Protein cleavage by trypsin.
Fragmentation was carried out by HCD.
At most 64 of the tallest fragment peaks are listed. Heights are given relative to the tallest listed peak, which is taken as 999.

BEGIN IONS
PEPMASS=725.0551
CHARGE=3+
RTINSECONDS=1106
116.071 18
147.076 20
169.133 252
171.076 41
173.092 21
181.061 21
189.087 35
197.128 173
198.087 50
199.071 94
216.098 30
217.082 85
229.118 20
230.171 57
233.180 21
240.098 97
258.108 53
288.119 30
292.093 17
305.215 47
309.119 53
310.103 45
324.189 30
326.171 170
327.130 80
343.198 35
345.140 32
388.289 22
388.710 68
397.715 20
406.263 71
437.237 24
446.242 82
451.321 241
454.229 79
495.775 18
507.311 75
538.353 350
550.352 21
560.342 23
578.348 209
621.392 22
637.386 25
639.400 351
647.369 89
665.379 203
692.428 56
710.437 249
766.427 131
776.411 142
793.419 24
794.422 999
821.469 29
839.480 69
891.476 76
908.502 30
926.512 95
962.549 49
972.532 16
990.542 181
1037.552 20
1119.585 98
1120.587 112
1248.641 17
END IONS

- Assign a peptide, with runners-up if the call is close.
  [+304.2071]-TTASEPVEQSEATSK[+304.2071]
Confidence: very strong, 99%

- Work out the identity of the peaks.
  - 794.422: b5+
- 639.400: y3+
- 538.353: y2+
- 169.133: internal PV-CO
- 710.437: y4+
- 451.321: y1+
- 578.348: b3+
- 665.379: b4+
- 990.542: b7+
- 197.128: internal PV
- 326.171: internal EPV
- 776.411: b5-H2O+
- 766.427: a5+
- 1120.587: b8+ isotope
- 1119.585: b8+
- 240.098: internal EQ-H2O
- 926.512: y6+
- 199.071: internal SE-H2O
- 647.369: b4-H2O+
- 217.082: internal SE
- 327.130: internal EQS-H2O
- 454.229: internal PVEQ
- 891.476: b6+
- 507.311: b2+
- 406.263: b1+
- 839.480: y5+
- 692.428: y4-H2O+
- 258.108: internal EQ
- 198.087: internal QS-H2O
- 962.549: a7+
- 305.215: whole tag
- 171.076: internal TS-H2O
- 189.087: internal TS
- 345.140: internal EQS
- 216.098: internal QS
- 288.119: internal ASE
- 908.502: y6-H2O+
- 821.469: y5-H2O+
- 637.386: a4+
- 560.342: b3-H2O+
- 621.392: y3-H2O+
- 550.352: a3+
- 173.092: internal TA
- 1037.552: y7-NH3+
- 229.118: internal VE
- 972.532: b7-H2O+

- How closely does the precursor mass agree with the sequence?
  m/z (calc) = 725.0542; error = +1.3 ppm.